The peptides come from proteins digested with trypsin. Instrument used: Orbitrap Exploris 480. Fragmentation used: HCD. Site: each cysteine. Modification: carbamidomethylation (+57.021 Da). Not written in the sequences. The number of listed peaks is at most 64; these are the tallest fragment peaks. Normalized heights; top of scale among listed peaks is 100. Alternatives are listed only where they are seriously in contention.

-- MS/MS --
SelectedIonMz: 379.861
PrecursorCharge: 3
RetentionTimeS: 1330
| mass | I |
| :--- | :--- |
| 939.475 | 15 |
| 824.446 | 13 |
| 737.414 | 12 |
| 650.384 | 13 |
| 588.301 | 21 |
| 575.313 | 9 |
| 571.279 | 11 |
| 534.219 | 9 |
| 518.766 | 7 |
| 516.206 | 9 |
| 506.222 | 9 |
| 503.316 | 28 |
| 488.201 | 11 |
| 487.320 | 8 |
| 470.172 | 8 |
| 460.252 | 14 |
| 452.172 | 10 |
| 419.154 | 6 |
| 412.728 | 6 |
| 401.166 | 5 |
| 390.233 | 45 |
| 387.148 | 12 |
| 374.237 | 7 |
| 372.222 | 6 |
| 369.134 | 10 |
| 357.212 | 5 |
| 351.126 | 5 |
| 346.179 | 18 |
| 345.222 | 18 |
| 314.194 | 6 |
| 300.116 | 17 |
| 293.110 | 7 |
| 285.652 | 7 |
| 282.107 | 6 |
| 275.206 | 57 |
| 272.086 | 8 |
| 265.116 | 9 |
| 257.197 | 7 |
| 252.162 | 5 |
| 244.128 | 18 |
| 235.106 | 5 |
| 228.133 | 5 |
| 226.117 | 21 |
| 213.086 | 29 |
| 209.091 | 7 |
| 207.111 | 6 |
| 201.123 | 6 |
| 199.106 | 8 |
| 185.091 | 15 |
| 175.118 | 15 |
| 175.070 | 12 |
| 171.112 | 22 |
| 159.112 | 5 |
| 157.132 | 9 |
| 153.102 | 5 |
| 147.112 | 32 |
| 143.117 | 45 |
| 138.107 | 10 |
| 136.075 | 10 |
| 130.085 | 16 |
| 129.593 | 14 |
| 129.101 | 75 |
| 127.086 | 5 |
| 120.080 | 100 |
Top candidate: TPDSSFIDKK
Chance of being right: 99%
Also possible: none in contention
Modifications: none
Theoretical neutral mass: 1136.5714 Da
Intensity explained: 66%
Cleavages seen: 9 of 9
Precursor neutral mass: 1136.561 Da
Interpreted peaks:
- y(1)+, 147.112
- y(2)+, 275.206
- y(2)++, 138.107
- y(3)+, 390.233
- y(4)+, 503.316
- y(4)++, 252.162
- y(5)+, 650.384
- y(6)+, 737.414
- y(7)+, 824.446
- y(7)++, 412.728
- y(8)+, 939.475
- y(9)++, 518.766
- y(9)+++, 346.179
- b(2)+, 199.106
- b(4)+, 401.166
- y(1)-H2O+, 129.101
- y(1)-NH3+, 130.085
- y(2)-H2O+, 257.197
- y(2)-NH3++, 129.593
- y(3)-H2O+, 372.222
- a(2)+, 171.112
- int(SS), 175.070
- int(PD-CO), 185.091
- int(SF-CO), 207.111
- int(PD), 213.086
- int(SF), 235.106
- int(DK), 244.128
- int(PDS-H2O), 282.107
- int(PDS), 300.116
- int(IDK), 357.212
- int(PDSS), 387.148
- int(PDSSF), 534.219
- imm(F), 120.080